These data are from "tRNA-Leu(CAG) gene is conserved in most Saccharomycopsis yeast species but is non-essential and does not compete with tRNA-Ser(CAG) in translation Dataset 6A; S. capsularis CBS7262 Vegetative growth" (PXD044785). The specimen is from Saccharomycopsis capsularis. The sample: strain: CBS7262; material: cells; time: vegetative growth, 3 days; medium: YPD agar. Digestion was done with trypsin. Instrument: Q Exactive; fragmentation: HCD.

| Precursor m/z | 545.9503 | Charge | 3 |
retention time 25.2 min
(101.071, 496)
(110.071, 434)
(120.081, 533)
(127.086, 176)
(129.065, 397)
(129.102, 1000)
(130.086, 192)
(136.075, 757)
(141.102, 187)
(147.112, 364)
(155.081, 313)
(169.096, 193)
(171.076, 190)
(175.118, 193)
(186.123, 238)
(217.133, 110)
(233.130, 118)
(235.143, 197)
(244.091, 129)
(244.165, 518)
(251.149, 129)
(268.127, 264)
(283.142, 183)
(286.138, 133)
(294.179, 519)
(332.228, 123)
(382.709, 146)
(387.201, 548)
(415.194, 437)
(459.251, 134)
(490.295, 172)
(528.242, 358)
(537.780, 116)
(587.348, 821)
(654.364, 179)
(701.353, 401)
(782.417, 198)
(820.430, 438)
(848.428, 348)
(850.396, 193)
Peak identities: 101.071 is a2, 110.071 is immonium H, 129.065 is b2, 129.102 is y1-H2O, 130.086 is y1-NH3, 147.112 is y1, 294.179 is y5²⁺, 332.228 is y2, 490.295 is y4, 587.348 is y5, 850.396 is b9
Match: GAAGVHIEDQAPGTK[+57.0215]K, possible, 40%
Precursor neutral mass: 1634.829 Da